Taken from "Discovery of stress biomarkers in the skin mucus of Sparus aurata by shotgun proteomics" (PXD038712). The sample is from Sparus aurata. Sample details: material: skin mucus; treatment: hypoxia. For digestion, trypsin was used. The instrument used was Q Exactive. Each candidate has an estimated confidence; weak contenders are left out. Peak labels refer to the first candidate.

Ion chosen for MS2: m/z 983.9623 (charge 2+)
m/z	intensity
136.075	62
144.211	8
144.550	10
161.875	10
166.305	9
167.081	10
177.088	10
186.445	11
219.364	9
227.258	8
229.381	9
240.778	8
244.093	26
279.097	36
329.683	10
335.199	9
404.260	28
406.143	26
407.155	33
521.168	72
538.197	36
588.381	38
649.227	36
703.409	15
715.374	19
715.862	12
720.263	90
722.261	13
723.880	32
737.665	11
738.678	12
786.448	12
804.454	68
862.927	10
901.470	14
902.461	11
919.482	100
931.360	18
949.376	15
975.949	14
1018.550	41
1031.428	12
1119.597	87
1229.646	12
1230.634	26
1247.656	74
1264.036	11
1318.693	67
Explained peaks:
y3: 404.260
y5: 588.381
y6: 703.409
y7: 804.454
y8: 919.482
y9: 1018.550
y10: 1119.597
y11: 1247.656
y12: 1318.693
y13++: 723.880
y15++: 862.927
b3: 406.143
b4: 521.168
b5: 649.227
b6: 720.263
b8: 949.376
y7-H2O: 786.448
y8-H2O: 901.470
y8-NH3: 902.461
y11-H2O: 1229.646
y11-NH3: 1230.634
b8-H2O: 931.360
int DQ: 244.093
int YD: 279.097
int YDQ: 407.155
int MYDQ: 538.197
imm Y: 136.075
Best candidate: (pyro)-QMYDQAQTVDTDALRTK, near certain, 99%
PTMs: cyclisation to pyroglutamate on the N-terminus
Molecular formula: C82H131N23O31S
Cleavages seen: 12 of 16
Measured neutral mass: 1965.910 Da
Residues the ladder does not order: Q1-M2, A13-L14, R15-K17